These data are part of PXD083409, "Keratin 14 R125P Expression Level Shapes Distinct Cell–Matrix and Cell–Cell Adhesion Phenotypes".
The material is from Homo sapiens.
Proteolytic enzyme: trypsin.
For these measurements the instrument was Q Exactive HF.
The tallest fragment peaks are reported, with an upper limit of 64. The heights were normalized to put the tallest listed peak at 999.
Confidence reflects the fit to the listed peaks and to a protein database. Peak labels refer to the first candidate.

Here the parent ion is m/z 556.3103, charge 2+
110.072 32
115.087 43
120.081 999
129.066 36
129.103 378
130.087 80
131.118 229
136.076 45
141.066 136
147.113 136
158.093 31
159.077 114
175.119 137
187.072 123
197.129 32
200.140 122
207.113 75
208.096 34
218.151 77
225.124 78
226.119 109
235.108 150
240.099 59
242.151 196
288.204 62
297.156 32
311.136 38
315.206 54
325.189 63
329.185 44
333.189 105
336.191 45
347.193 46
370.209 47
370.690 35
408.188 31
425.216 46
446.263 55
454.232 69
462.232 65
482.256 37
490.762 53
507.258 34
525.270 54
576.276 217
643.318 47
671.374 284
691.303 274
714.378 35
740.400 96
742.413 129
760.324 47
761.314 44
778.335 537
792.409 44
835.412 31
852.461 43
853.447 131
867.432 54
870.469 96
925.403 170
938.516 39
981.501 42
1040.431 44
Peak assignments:
- 129.103: y1-H2O+
- 671.374: y6+
- 242.151: b2+
- 147.113: y1+
- 853.447: y8-NH3+
- 742.413: y7+
- 200.140: y2-H2O+
- 870.469: y8+
- 130.087: y1-NH3+
- 225.124: b2-NH3+
- 218.151: y2+
- 454.232: int PQVE
- 325.189: int PQV
- 446.263: y4+
- 525.270: int PQVEA
- 490.762: y9-H2O++
- 370.209: b3+
- 425.216: int QQAP
- 347.193: y3+
- 336.191: y6++
- 329.185: y3-H2O+
- 852.461: y8-H2O+
- 981.501: y9-NH3+
- 297.156: int QAP
Sequence: LQQAPQVEAK
Confidence in the match: 99%
Competing matches: nothing close
Molecular formula: C48H82N14O16; Monoisotopic mass: 1110.6033 Da; Precursor error: +2.4 ppm; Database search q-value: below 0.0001; Protein match: Tensin-4 (TNS4, Q8IZW8); Protein's organism: Homo sapiens; Neutral mass: 1110.606 Da; Residues the ladder does not order: L1-Q2, P5-Q6